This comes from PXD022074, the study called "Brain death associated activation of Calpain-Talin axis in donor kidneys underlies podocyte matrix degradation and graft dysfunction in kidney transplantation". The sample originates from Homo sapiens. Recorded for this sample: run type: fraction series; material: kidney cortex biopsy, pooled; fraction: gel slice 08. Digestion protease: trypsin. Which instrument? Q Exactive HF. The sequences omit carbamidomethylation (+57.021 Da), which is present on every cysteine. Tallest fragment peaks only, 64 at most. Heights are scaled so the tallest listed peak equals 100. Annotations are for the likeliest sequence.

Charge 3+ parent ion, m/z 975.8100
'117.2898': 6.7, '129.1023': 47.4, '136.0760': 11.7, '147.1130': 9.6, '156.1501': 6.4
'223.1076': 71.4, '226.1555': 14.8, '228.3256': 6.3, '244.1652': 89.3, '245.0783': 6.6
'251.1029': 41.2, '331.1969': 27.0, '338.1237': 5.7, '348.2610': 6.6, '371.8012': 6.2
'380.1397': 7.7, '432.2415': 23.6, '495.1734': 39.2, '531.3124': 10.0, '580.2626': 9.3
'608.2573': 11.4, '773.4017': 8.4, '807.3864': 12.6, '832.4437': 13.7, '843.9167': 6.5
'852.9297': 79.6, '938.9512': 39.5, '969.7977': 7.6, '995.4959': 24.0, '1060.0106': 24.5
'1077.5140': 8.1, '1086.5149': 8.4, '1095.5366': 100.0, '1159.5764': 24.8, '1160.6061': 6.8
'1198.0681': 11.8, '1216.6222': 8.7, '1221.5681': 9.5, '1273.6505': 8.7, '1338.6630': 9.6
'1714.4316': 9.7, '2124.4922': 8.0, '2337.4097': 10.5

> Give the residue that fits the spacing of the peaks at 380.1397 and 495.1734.
A gap of 115.0337 fits aspartate (D), residue mass 115.0269.

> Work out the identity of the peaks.
147.1130 y(1); 244.1652 y(2); 331.1969 y(3); 432.2415 y(4); 531.3124 y(5); 832.4437 y(8); 1160.6061 y(11); 852.9297 y(15)^2; 938.9512 y(17)^2; 995.4959 y(18)^2; 1060.0106 y(19)^2; 1095.5366 y(20)^2; 1159.5764 y(21)^2; 1273.6505 y(23)^2; 251.1029 b(2); 380.1397 b(3); 495.1734 b(4); 608.2573 b(5); 807.3864 b(7); 1221.5681 b(11); 1198.0681 b(21)^2; 129.1023 y(1)-H2O; 226.1555 y(2)-H2O; 843.9167 y(15)-H2O^2; 1086.5149 y(20)-H2O^2; 223.1076 a(2); 580.2626 a(5); 969.7977 precursor-H2O^3; 245.0783 internal ED; 136.0760 Imm-Y

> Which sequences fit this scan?
* SYEDLKAELGN[Deamidated]SRDWSQITAEVTSPK, probability 0.99

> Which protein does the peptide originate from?
Villin-1 (VIL1, P09327), residues 724 to 749.

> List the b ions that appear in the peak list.
b2, b3, b4, b5, b7, b11 and b21.